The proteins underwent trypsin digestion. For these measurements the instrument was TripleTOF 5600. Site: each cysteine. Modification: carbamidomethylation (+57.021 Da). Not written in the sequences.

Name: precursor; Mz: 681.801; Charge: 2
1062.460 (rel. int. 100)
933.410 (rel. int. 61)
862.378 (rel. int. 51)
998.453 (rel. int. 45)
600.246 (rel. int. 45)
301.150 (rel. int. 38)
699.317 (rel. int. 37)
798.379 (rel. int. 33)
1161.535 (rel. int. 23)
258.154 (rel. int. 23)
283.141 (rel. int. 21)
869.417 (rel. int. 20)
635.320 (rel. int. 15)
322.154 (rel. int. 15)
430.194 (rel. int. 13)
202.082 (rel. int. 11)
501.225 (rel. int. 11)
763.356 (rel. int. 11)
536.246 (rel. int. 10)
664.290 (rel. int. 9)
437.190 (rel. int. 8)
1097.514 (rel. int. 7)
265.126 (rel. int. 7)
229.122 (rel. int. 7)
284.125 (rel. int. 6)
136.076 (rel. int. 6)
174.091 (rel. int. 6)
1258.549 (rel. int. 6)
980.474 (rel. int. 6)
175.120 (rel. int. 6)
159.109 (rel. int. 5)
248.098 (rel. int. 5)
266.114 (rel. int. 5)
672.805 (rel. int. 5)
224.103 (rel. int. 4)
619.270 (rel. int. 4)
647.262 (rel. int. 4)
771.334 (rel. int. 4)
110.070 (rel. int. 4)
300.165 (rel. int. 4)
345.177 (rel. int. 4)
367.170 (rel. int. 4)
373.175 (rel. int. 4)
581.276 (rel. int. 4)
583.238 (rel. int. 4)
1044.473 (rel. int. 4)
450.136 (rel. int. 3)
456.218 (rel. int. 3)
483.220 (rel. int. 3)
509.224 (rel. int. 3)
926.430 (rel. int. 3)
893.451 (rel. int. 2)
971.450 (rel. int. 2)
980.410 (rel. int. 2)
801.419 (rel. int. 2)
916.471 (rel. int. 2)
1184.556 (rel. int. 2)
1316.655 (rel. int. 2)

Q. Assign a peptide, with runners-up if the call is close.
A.
- NSVEAYVYDM[Oxidation]R (confidence 99%)

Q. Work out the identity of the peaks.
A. 1062.460 y8, 933.410 y7, 862.378 y6, 600.246 y4, 301.150 b3, 699.317 y5, 798.379 y6-64, 1161.535 y9, 258.154 y2-64, 283.141 b3-18, 869.417 y7-64, 635.320 y5-64, 322.154 y2, 430.194 b4, 202.082 b2, 501.225 b5, 763.356 b7, 536.246 y4-64, 664.290 b6, 284.125 b3-17, 136.076 imm Y, 175.120 y1, 672.805 precursor-18^2, 647.262 b6-17, 581.276 y9^2, 483.220 b5-18, 926.430 b8, 1184.556 y10-64

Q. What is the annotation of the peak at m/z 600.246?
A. Peak at m/z 600.246, assigned y4: the last 4 residues (YDMR), charge 1+.